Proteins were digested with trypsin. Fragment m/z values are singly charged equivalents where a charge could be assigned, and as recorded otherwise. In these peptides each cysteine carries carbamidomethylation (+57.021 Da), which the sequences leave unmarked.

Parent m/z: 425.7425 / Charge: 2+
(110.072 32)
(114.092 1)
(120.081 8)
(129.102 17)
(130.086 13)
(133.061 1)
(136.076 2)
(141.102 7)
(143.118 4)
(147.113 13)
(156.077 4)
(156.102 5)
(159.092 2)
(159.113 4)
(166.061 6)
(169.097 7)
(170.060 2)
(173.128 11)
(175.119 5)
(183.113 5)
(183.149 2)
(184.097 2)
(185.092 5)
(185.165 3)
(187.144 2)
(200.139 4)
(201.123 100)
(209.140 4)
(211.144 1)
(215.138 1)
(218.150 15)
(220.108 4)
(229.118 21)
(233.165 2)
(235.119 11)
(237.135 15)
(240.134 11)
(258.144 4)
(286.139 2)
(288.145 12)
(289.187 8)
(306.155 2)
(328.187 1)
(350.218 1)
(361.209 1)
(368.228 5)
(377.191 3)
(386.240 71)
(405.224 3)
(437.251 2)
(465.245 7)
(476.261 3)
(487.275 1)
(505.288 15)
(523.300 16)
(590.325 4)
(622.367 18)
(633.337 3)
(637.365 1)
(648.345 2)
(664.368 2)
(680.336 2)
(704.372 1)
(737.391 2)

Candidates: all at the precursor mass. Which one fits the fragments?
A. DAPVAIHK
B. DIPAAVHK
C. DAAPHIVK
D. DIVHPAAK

Final answer: D, DIVHPAAK. Matched b and y ion counts: 3 for A, 5 for B, 3 for C and 12 for D.

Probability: 99%
Explained peaks: {"y1 +K": 147.113, "y2 +A": 218.150, "y3 +A": 289.187, "y4 +P": 386.240, "y5 +H": 523.300, "y6 +V": 622.367, "y7^2+ +I": 368.228, "b2 +DI": 229.118, "b3 +V": 328.187, "b4 +H": 465.245, "b6 +PA": 633.337, "b7 +A": 704.372, "y1-18": 129.102, "y1-17": 130.086, "y2-18": 200.139, "a2": 201.123, "a4": 437.251, "int. PA-28": 141.102, "int. PA": 169.097, "int. VH-28": 209.140, "int. HP": 235.119, "int. VH": 237.135, "int. PAA": 240.134, "int. HPA": 306.155, "int. IVH": 350.218, "int. HPAA": 377.191, "int. VHPA": 405.224, "imm. H": 110.072}